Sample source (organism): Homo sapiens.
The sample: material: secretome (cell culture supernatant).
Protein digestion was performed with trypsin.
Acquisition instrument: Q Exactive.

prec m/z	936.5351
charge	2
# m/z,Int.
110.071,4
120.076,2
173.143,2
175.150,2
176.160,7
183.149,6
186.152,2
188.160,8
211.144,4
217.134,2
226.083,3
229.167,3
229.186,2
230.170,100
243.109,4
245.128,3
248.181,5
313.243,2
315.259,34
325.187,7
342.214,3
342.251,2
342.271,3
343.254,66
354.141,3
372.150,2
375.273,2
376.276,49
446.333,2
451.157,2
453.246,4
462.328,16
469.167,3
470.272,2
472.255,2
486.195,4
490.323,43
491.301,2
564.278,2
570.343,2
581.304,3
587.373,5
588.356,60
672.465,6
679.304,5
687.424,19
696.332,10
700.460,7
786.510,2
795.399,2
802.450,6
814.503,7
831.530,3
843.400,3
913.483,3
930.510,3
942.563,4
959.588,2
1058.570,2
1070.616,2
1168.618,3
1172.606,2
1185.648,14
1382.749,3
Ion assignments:
376.276,y1
491.301,y2
588.356,y3
687.424,y4
802.450,y5
930.510,y6
1058.570,y7
1172.606,y8
1382.749,y10
343.254,b1
490.323,b2
587.373,b3
700.460,b4
814.503,b5
942.563,b6
1070.616,b7
1185.648,b8
570.343,y3-H2O
913.483,y6-NH3
1168.618,b8-NH3
315.259,a1
462.328,a2
672.465,a4
786.510,a5
183.149,int PL-CO
211.144,int PL
217.134,int FP-CO
243.109,int NQ
245.128,int FP
325.187,int PLN
372.150,int QQD
453.246,int PLNQ
472.255,int FPLN
486.195,int NQQD
581.304,int PLNQQ
696.332,int PLNQQD
230.170,whole tag
Peptide matches:
1. (+229.16)-LFPLNQQDVPDK(+229.16): high, 99%
Mods: a TMT 6/10/11-plex tag on the N-terminus and a TMT 6/10/11-plex tag on K12
Molecular formula: C80[13C]8H140N18[15N]2O24
Precursor mass error: -0.1 ppm
Cleavages seen: 11 of 11
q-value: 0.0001
Protein match: Translation initiation factor eIF2B subunit alpha (EIF2B1, Q14232)
Order taken from the database: none